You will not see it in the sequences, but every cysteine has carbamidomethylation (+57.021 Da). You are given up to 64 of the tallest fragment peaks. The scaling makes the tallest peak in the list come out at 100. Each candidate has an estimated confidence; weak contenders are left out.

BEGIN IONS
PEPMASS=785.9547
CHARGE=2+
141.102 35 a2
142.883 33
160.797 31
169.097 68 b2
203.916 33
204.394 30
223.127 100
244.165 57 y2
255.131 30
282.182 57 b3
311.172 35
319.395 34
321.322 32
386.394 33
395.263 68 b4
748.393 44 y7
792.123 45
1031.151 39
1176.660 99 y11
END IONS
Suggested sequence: APLIAMLLAASQFPK
Match confidence: 0.90
Modifications: none
Molecular formula: C74H123N17O18S
Monoisotopic mass: 1569.8953 Da
Precursor error: -0.3 ppm
Share of listed intensity explained: 47%
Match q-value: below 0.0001
Protein's organism: Nitrososphaera viennensis
Order not fixed by the main ion series: A1-P2, A5-L8, A9-F13, P14-K15

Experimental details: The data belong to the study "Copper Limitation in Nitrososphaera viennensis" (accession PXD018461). organism=Nitrososphaera viennensis EN76. Experimental condition: strain: EN76; material: cells; treatment: copper limitation (TETA chelator); time: 13 days; extract: TRIzol protein extract. Protein cleavage by trypsin. Measurements were performed with Q Exactive Plus as the instrument. The software merged each recognised isotope cluster into one peak at charge 1.